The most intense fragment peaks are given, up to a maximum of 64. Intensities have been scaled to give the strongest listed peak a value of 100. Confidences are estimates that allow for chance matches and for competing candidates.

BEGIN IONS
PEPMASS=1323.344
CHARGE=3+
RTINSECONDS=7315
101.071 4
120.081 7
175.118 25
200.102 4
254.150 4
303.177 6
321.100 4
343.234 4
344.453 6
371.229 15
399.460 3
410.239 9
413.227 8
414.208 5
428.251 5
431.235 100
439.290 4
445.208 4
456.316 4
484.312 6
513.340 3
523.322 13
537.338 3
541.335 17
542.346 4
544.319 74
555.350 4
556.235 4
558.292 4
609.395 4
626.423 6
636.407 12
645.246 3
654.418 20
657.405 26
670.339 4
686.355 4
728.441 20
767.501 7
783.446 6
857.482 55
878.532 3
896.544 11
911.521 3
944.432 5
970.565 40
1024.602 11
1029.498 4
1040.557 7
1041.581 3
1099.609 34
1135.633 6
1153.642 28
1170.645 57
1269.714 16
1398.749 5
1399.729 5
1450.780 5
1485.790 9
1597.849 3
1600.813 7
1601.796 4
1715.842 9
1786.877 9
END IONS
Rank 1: LSAVLGLLEQEPEAFLQSGAQADDSEVAEIEALIQQR (very high, 99%)
Theoretical neutral mass: 3967.0062 Da | Explained intensity: 88% | Source protein: Cysteine--tRNA ligase (cysS, Q8XCT9) | Observed mass: 3967.010 Da | Order not shown by the fragments: L1-V4, P12-A14, L16-Q21
Peaks accounted for:
imm. Q 101.07
imm. F 120.08
y1 175.12
internal AQ 200.10
b3-H2O 254.15
y2 303.18
a4 343.23
b4 371.23
y3-H2O 413.23
y3-NH3 414.21
y3 431.24
internal PEAF 445.21
a5 456.32
b5 484.31
a6 513.34
b6-H2O 523.32
b6 541.34
y4 544.32
internal PEAFL 558.29
a7 626.42
b7-H2O 636.41
b7 654.42
y5 657.41
y6 728.44
b8 767.50
y7 857.48
b9-H2O 878.53
b9 896.54
y8 970.57
b10 1024.60
y9 1099.61
b11-H2O 1135.63
b11 1153.64
y10 1170.65
y11 1269.71
y12 1398.75
b14 1450.78
y13 1485.79
b15 1597.85
y14 1600.81
y15 1715.84
y16 1786.88

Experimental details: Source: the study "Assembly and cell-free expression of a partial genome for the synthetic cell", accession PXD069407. Sample conditions: material: cell-free expression reaction (PURE system); time: 16 h at 37 °C; extract: tryptic digest. The enzyme used for digestion was trypsin. The instrument in this experiment was Q Exactive.